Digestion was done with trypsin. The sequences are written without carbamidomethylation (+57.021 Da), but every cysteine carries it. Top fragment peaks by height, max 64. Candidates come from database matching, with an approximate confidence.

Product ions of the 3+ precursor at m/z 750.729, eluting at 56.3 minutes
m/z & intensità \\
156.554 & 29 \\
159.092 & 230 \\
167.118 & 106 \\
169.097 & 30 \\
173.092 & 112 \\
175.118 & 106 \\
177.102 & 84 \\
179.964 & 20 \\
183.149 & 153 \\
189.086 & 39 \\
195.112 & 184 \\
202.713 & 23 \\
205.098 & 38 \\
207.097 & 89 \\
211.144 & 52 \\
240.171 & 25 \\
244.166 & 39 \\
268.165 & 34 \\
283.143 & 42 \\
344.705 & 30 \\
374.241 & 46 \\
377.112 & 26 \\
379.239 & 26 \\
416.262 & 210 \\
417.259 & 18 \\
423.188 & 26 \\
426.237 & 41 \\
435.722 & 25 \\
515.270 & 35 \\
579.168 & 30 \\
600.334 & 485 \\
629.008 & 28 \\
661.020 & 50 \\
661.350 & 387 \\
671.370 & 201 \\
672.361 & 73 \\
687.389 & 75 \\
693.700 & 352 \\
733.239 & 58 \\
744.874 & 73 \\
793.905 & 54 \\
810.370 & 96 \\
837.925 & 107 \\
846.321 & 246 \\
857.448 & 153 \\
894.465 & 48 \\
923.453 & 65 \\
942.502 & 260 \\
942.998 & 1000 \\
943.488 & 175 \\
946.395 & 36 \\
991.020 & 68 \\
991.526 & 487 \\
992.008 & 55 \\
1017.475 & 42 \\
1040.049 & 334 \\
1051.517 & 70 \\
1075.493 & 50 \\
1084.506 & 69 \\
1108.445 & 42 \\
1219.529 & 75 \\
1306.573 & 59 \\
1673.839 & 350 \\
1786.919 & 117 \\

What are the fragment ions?
175.12	y1 +R
416.26	y3 +LQ
687.39	y5 +RD
515.27	y8++ +VQD
793.91	y13++
1673.84	y14 +S
1786.92	y15 +L
942.50	y16++ +P
991.02	y17++ +P
173.09	b2 +TA

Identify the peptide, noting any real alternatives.
TAPPPLSVTVEEVQDRDLQR (secure)
Another precursor seems to contribute: TDCSDPGIVSGSGCWAPEGGIK [z=3] - y4 374.24, b3 377.11, b5 579.17, y6 600.33, y7 671.37, b7 733.24, b8 846.32, y8 857.45, y9 1017.48